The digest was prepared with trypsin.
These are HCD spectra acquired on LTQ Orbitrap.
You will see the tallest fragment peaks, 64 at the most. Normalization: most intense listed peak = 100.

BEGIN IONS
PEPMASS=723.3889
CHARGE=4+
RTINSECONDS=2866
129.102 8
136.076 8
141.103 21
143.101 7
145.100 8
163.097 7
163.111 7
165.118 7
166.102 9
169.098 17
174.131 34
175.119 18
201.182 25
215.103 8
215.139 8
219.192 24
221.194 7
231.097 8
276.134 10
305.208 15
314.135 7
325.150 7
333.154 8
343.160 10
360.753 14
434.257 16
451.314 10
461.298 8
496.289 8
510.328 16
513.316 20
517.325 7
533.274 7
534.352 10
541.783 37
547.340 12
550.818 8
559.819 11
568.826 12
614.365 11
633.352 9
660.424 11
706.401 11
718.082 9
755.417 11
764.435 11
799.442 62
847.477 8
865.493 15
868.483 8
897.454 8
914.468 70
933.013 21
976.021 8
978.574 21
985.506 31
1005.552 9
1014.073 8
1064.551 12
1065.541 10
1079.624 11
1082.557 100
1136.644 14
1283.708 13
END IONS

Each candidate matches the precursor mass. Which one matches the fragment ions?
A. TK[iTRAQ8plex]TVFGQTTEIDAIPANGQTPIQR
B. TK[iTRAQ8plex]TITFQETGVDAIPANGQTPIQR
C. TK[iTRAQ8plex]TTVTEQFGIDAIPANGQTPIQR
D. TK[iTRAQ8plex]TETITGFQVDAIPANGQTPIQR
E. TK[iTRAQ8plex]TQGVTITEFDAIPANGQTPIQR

Candidate D.

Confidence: 0.99
Fragment annotation: y1 at 175.119, y4 at 513.316, y5 at 614.365, y7 at 799.442, y12^2 at 633.352, b2 at 534.352, b4 at 764.435, b5 at 865.493, b6 at 978.574, b7 at 1079.624, b8 at 1136.644, b8^2 at 568.826, b9 at 1283.708, y4-17 at 496.289, y10-17 at 1064.551, b2-17 at 517.325, b5-18 at 847.477, b8-18^2 at 559.819, internal-GFQ at 333.154, internal-QVD at 343.160